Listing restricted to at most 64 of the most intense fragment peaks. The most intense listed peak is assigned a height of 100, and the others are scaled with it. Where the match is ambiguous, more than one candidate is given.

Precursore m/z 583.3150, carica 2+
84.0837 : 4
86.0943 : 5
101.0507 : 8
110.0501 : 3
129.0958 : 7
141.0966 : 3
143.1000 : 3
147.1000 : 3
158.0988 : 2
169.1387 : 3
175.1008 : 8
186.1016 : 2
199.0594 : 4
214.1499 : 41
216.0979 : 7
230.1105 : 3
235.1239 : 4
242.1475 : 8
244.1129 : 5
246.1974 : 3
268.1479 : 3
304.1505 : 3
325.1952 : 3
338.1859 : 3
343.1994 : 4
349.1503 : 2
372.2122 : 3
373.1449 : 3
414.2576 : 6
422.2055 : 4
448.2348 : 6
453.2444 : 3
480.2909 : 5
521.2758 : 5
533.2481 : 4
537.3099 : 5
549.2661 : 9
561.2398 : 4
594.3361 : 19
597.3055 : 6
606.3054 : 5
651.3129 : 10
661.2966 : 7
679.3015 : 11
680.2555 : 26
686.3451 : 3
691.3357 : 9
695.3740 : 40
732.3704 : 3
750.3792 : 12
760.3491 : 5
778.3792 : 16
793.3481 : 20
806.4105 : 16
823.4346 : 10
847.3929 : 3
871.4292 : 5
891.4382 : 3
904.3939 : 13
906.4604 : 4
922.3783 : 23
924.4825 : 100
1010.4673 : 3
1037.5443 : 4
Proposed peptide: (cam)-ALTQTGGPHVK 0.70; or anything else 0.30
Fragment annotation:
ion	m/z
y9	924.4825
a2	214.1499
y7	695.3740
y6	594.3361
y8-17	806.4105
y8	823.4346
b2	242.1475
internal TGG	216.0979
y4	480.2909
y5	537.3099
L/I immonium	86.0943
y9-18	906.4604
b3	343.1994
b7	686.3451
b4-18	453.2444

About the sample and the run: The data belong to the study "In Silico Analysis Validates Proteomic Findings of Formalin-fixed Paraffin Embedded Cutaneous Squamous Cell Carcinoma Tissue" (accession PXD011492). Source organism: Homo sapiens. Laser-capture microdissected FFPE tissue was extracted in RapiGest/TEAB with heat, reduced with TCEP, alkylated with iodoacetamide, digested with trypsin and desalted on Oasis HLB. Label-free LC-MS/MS was run on an LTQ Orbitrap. Recorded for this sample: material: skin tissue, formalin-fixed paraffin-embedded, laser-capture microdissected; clinical group: cutaneous squamous cell carcinoma tumor. Proteins were subjected to digestion with trypsin. The measurements were made on LTQ Orbitrap.